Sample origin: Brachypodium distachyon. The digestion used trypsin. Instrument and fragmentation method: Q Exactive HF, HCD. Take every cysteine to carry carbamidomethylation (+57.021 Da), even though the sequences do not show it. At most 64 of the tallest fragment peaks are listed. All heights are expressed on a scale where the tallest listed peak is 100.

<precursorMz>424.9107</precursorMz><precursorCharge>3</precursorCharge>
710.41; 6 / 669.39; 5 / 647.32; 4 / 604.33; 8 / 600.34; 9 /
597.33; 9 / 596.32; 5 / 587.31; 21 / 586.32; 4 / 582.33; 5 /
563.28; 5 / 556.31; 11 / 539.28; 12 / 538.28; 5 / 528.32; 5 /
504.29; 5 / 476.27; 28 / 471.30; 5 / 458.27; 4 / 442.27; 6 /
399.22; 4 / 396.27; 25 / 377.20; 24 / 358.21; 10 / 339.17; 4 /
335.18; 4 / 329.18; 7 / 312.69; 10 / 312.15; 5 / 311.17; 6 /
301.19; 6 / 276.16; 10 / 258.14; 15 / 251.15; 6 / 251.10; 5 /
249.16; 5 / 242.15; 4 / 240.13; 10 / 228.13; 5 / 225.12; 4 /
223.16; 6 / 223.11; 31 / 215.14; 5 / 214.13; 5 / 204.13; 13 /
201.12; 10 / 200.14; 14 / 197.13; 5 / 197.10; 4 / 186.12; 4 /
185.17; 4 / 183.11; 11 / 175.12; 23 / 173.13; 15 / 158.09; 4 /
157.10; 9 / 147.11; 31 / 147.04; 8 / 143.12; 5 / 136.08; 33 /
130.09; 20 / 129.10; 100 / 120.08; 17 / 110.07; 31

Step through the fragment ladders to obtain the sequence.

The 3+ precursor at m/z 424.9107 corresponds to a neutral mass of 1271.710 Da.

y ions, from the C-terminus, starting at water plus a proton (19.018):
y1 147.11: +128.09 = K
y2 276.16: +129.05 = E
y3 377.20: +101.04 = T
y4 476.27: +99.07 = V
y5 604.33: +128.06 = Q
From the end of the y ladder to the whole peptide (MH+): 668.39 = a gap that this step does not resolve

b ladder from the N-terminus, baseline proton = 1.007:
b2 200.14: +199.13 = a gap that fits A + K (order open)
b3 329.18: +129.04 = E
b4 442.27: +113.09 = L/I
b5 556.31: +114.04 = N
b6 669.39: +113.08 = L/I

These singly charged ions give only part of the sequence: (199.13 Da)ELNLQVTEK. Mass does not tell L from I, so L stands for either.

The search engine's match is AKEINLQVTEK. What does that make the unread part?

The gap of 199.13 is AK, calculated 199.132.
Its calculated mass is 1271.709 Da, and the precursor gives 1271.710.

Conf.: almost certain
Annotated peaks:
mz,ion
147.11,y1 +K
276.16,y2 +E
377.20,y3 +T
476.27,y4 +V
604.33,y5 +Q
200.14,b2 +AK
329.18,b3 +E
442.27,b4 +I
556.31,b5 +N
669.39,b6 +L
129.10,y1-H2O
130.09,y1-NH3
258.14,y2-H2O
586.32,y5-H2O
587.31,y5-NH3
183.11,b2-NH3
311.17,b3-H2O
312.15,b3-NH3
539.28,b5-NH3
301.19,a3